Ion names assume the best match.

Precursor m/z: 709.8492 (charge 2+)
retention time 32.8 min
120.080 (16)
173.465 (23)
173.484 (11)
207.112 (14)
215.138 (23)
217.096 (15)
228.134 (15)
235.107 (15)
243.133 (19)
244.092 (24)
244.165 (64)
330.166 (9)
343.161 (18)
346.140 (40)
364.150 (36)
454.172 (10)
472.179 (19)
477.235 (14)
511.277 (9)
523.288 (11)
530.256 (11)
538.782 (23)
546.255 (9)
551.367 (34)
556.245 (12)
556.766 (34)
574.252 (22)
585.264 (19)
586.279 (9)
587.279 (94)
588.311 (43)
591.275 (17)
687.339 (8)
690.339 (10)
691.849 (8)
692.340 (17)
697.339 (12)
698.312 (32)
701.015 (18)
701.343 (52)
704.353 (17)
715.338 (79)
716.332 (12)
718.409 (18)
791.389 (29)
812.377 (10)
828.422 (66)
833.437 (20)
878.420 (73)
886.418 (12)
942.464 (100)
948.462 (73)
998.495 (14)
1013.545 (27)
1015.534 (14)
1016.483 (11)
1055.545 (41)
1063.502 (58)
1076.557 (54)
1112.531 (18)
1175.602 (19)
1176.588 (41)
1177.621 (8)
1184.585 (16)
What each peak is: 244.165 is y2 +PK, 530.256 is y5 +GND, 587.279 is y6 +G, 715.338 is y7 +Q, 828.422 is y8 +L, 942.464 is y9 +N, 1055.545 is y10 +L, 1184.585 is y11 +E, 235.107 is b2 +FS, 364.150 is b3 +E, 477.235 is b4 +L, 591.275 is b5 +N, 704.353 is b6 +L, 698.312 is y7-NH3, 217.096 is b2-H2O, 346.140 is b3-H2O, 574.252 is b5-NH3, 687.339 is b6-NH3, 207.112 is a2, 701.343 is precursor-NH3 2+, 215.138 is internal EL-CO, 228.134 is internal LN, 243.133 is internal EL, 330.166 is internal SEL, 120.080 is immonium F
Hits:
1. FSELNLQGGNDPK | very high
Modifications: none | Error: +0.1 ppm | Matched intensity: 49% | Backbone bonds with an ion: 8 of 12 | From protein: CCR4-Not complex subunit Not2 (not2, B6JXC6) | Location: 7-19 | Measured neutral mass: 1417.684 Da | Stretches of unproven order: F1-S2, G9-D11, P12-K13

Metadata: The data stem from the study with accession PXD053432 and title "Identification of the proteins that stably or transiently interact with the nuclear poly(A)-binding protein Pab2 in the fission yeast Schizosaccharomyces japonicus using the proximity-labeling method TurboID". The sample was obtained from Schizosaccharomyces japonicus. Sample conditions: material: vegetative cells; genotype: Pab2-TurboID fusion; treatment: bait: Pab2-TurboID proximity labeling; extract: streptavidin enrichment of biotinylated proteins. Protein cleavage by trypsin. Fragmentation: HCD; instrument: Orbitrap Fusion.